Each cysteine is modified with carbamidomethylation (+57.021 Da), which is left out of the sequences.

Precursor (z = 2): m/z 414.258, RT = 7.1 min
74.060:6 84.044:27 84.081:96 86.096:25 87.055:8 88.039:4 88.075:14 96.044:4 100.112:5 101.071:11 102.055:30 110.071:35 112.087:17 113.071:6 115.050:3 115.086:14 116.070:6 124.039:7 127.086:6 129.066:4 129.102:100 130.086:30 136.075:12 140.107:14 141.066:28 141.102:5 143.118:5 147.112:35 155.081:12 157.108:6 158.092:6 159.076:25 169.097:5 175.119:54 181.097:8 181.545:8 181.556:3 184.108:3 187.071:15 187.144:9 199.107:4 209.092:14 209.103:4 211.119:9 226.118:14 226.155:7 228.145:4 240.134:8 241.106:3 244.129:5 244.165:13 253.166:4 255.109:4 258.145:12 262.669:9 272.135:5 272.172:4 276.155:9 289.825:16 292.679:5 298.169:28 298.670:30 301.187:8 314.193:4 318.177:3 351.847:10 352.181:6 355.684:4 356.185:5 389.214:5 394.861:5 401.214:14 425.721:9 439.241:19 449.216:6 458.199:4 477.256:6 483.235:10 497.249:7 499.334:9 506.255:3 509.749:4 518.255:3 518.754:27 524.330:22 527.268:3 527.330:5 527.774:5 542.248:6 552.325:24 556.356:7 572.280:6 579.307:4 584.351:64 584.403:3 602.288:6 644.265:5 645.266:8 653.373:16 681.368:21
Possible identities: {"IRGTVGPK": 0.85, "other": 0.15}
PTMs: none; Elemental formula: C36H66N12O10; Backbone bonds with an ion: 3 of 7; Observed mass: 826.501 Da
Marked peaks: {"y(1)": 147.112, "y(2)": 244.165, "y(3)": 301.187, "b(5)": 527.330, "b(6)": 584.351, "b(6)++": 292.679, "y(1)-H2O": 129.102, "y(1)-NH3": 130.086, "y(2)-H2O": 226.155, "b(2)-NH3": 253.166, "a(5)": 499.334, "a(6)": 556.356, "imm(T)": 74.060, "imm(K-NH3)": 84.081, "imm(L/I)": 86.096, "imm(R-NH3)": 112.087}

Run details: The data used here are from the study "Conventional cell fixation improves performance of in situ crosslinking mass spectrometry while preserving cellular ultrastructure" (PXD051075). The study's record names Escherichia coli and Homo sapiens. Recorded for this sample: strain: A549; material: cells; treatment: 4% formaldehyde fixation; dose: 1 mM labeling reagent; time: 30 min labeling; medium: Ham's F-12K with 10% FBS. Proteolysis: trypsin. The instrument was Orbitrap Eclipse, and the fragmentation method was HCD.